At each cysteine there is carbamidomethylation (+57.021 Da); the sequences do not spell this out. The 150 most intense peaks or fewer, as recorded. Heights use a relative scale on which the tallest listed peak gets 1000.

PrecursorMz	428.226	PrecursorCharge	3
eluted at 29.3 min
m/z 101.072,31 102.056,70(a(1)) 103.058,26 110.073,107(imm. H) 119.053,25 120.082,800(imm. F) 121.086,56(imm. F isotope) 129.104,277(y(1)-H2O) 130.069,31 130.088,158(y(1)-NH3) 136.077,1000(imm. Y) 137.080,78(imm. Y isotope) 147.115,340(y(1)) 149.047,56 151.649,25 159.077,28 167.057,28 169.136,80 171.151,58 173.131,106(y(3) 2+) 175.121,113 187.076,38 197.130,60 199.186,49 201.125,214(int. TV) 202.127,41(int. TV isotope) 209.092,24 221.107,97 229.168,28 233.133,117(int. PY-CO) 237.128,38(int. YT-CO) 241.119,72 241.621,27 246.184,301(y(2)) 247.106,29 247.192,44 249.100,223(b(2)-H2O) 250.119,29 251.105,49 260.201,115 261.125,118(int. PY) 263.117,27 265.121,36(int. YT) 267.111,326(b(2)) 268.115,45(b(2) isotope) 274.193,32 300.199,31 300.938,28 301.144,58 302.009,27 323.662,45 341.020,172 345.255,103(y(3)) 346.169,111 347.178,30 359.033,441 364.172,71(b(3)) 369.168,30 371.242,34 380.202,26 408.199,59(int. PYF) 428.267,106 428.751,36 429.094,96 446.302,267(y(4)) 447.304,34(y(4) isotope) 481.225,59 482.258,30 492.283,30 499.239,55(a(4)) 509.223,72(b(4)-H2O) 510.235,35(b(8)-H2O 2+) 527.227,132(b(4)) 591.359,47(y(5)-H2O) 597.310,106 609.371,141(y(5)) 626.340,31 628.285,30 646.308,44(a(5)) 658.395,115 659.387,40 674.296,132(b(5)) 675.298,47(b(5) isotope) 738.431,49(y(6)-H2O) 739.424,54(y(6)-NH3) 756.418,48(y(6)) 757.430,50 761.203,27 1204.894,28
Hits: {"EHPYFYTVVK": "almost certain, 99%"}
Modified residues: none
Precursor neutral mass: 1281.656 Da
Specificity: one end was not made by the enzyme
Order not fixed by the main ion series: E1-H2

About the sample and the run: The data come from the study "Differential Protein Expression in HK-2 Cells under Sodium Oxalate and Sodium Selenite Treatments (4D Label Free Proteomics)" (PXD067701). Sample origin: Homo sapiens. The sample: strain: HK-2; material: cells. Proteins were proteolysed with trypsin. The measurements used Q Exactive as the mass spectrometer and HCD for fragmentation.